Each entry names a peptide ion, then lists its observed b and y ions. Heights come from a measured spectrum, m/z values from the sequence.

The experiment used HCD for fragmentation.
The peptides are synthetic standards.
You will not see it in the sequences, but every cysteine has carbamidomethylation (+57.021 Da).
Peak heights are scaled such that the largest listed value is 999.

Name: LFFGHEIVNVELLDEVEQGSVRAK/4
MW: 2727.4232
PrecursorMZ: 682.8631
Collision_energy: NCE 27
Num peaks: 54
147.113 141 y1+
218.150 220 y2+
261.160 226 b2+
309.190 9 y6++
366.179 40 b6++
373.219 15 y7++
374.251 49 y3+
408.228 13 b3+
422.721 51 b7++
437.741 43 y8++
444.237 28 y12+++
472.255 47 b8++
473.319 25 y4+
481.932 19 y13+++
487.275 46 y9++
529.277 243 b9++
551.796 137 y10++
557.969 32 y15+++
560.352 25 y5+
578.811 130 b10++
602.309 12 b5+
609.310 516 y11++
617.373 172 y6+
643.332 107 b11++
665.852 761 y12++
699.874 26 b12++
722.394 895 y13++
731.351 127 b6+
745.432 139 y7+
755.401 55 y20+++
756.417 21 b13++
774.408 57 y21+++
786.915 999 y14++
823.431 354 y22+++
836.449 336 y15++
844.435 293 b7+
861.446 14 b23+++
872.454 188 y23+++
874.474 161 y8+
878.451 21 b15++
893.471 336 y16++
943.005 64 y17++
943.504 320 b8+
973.543 64 y9+
999.547 27 y18++
1057.547 354 b9+
1064.068 33 y19++
1102.585 40 y10+
1156.615 85 b10+
1217.612 71 y11+
1285.658 80 b11+
1330.696 27 y12+
1398.742 17 b12+
1443.780 9 y13+

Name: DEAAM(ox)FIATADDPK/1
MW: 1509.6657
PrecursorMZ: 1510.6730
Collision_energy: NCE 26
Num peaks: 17
244.166 267 y2+
387.151 54 b4+
534.186 120 b5+
545.257 150 y5+
646.304 291 y6+
681.255 447 b6+
717.341 365 y7+
794.339 911 b7+
830.425 63 y8+
865.376 464 b8+
966.424 347 b9+
977.494 77 y9+
1037.461 216 b10+
1152.488 150 b11+
1266.604 93 y12+
1267.515 999 b12+
1395.646 130 y13+

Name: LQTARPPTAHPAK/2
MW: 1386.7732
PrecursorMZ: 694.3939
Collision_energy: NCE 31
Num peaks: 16
147.113 162 y1+
218.150 69 y2+
242.150 66 b2+
315.203 967 y3+
452.262 51 y4+
523.299 134 y5+
537.296 304 b10++
570.336 127 b5+
585.823 95 b11++
621.341 295 b12++
637.852 64 y12++
818.452 155 y8+
936.526 250 b9+
1045.590 217 y10+
1073.585 999 b10+
1146.638 75 y11+

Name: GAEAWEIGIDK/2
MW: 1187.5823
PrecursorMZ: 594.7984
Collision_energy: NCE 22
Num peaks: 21
129.066 453 b2+
147.113 47 y1+
258.108 503 b3+
262.140 267 y2+
329.146 551 b4+
375.224 89 y3+
430.729 79 y7++
432.245 537 y4+
466.248 30 y8++
515.225 216 b5+
530.769 250 y9++
545.329 355 y5+
566.288 29 y10++
644.267 131 b6+
674.372 608 y6+
757.352 132 b7+
814.373 49 b8+
860.451 999 y7+
927.457 75 b9+
931.488 570 y8+
1060.531 133 y9+

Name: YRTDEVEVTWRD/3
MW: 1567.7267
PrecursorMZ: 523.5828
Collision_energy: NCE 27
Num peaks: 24
134.045 10 y1+
268.627 5 b4++
289.140 174 y4++
290.146 78 y2+
320.172 8 b2+
333.148 88 b5++
338.674 71 y5++
382.682 49 b6++
403.196 7 y6++
447.204 97 b7++
476.225 414 y3+
496.738 26 b8++
536.246 90 b4+
547.262 62 b9++
577.273 999 y4+
625.288 8 y10++
665.289 891 b5+
676.341 656 y5+
718.352 47 b11++
764.357 547 b6+
805.384 447 y6+
893.400 770 b7+
904.452 8 y7+
992.468 93 b8+

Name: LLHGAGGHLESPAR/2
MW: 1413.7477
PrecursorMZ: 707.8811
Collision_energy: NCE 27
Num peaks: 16
175.119 21 y1+
343.209 29 y3+
364.234 179 b3+
421.256 37 b4+
430.241 69 y4+
492.293 53 b5+
526.268 35 y11++
594.797 999 y12++
651.339 96 y13++
672.367 36 y6+
809.426 26 y7+
923.469 111 y9+
985.521 51 b10+
994.506 77 y10+
1051.528 222 y11+
1188.587 27 y12+

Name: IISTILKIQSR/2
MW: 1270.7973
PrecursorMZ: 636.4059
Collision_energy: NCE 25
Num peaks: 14
175.119 208 y1+
227.175 366 b2+
314.207 95 b3+
415.255 110 b4+
479.806 81 y8++
503.294 255 y4+
523.322 999 y9++
528.339 148 b5+
579.864 217 y10++
631.389 376 y5+
744.473 504 y6+
857.557 157 y7+
958.604 89 y8+
1045.636 668 y9+

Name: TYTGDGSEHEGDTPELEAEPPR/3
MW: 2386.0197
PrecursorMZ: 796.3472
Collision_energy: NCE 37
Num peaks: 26
175.119 195 y1+
185.116 15 y3++
265.118 256 b2+
272.172 99 y2+
366.166 25 b3+
369.224 999 y3+
498.267 80 y4+
519.267 15 y9++
569.304 335 y5+
698.347 222 y6+
788.866 51 y14++
811.431 217 y7+
925.414 17 y17++
940.473 85 y8+
948.369 9 b9+
1011.438 10 y19++
1037.526 248 y9+
1061.962 23 y20++
1077.412 12 b10+
1138.574 124 y10+
1249.460 18 b12+
1253.601 33 y11+
1310.622 157 y12+
1350.508 11 b13+
1439.665 87 y13+
1576.724 18 y14+

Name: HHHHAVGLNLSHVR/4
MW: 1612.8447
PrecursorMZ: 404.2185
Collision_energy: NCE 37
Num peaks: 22
138.066 20 b2++
175.119 640 y1+
206.127 200 y3++
249.643 106 y4++
274.187 330 y2+
275.125 999 b2+
310.644 457 b5++
360.178 107 b6++
363.206 59 y6++
388.689 467 b7++
411.246 518 y3+
412.184 287 b3+
445.231 172 b8++
498.278 824 y4+
502.252 267 b9++
549.243 20 b4+
611.362 201 y5+
620.280 37 b5+
719.348 31 b6+
725.405 236 y6+
776.370 65 b7+
895.511 143 y8+